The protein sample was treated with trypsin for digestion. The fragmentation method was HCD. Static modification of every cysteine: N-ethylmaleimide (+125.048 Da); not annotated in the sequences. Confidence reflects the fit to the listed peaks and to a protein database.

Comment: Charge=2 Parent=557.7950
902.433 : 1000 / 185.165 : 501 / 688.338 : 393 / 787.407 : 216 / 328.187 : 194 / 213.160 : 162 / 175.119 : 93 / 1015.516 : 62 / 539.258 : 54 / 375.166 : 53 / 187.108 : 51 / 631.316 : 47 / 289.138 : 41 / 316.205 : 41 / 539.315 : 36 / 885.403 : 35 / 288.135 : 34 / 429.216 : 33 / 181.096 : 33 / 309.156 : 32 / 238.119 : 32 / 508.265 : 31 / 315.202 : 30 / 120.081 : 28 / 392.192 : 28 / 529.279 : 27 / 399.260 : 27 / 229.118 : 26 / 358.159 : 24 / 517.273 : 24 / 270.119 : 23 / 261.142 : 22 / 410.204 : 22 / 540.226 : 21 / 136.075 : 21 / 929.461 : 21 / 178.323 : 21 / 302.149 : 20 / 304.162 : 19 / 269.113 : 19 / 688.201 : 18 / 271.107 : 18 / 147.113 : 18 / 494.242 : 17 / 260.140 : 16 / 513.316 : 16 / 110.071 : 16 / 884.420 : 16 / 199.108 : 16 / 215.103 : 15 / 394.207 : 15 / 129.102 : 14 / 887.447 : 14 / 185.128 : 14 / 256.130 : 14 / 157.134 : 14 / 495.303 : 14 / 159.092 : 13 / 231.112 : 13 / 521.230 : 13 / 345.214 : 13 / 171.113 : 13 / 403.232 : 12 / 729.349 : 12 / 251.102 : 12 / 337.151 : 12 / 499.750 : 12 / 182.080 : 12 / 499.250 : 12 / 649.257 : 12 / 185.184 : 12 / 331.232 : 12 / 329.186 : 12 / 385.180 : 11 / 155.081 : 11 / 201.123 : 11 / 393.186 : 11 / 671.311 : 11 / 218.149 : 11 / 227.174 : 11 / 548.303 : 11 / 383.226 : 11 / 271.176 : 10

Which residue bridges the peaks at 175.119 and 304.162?
With a residue mass of 129.043, glutamate (E) matches the gap of 129.043.

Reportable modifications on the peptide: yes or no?
No modification to report.

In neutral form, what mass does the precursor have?
1113.575 Da. Working: subtract the proton mass 1.00728 from the m/z, then multiply by 2.

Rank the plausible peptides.
VIDVGNNVER - 0.99

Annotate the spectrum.
| m/z | ion |
|---|---|
| 175.119 | y1 |
| 185.165 | a2 |
| 187.108 | internal DV-CO |
| 201.123 | internal ID-CO |
| 213.160 | b2 |
| 215.103 | internal DV |
| 229.118 | internal ID |
| 304.162 | y2 |
| 328.187 | b3 |
| 385.180 | internal VGNN |
| 394.207 | y7++ |
| 403.232 | y3 |
| 499.750 | y9-NH3++ |
| 508.265 | y9++ |
| 517.273 | y4 |
| 631.316 | y5 |
| 671.311 | y6-NH3 |
| 688.338 | y6 |
| 787.407 | y7 |
| 884.420 | y8-H2O |
| 885.403 | y8-NH3 |
| 902.433 | y8 |
| 1015.516 | y9 |

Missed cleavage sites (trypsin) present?
No missed sites.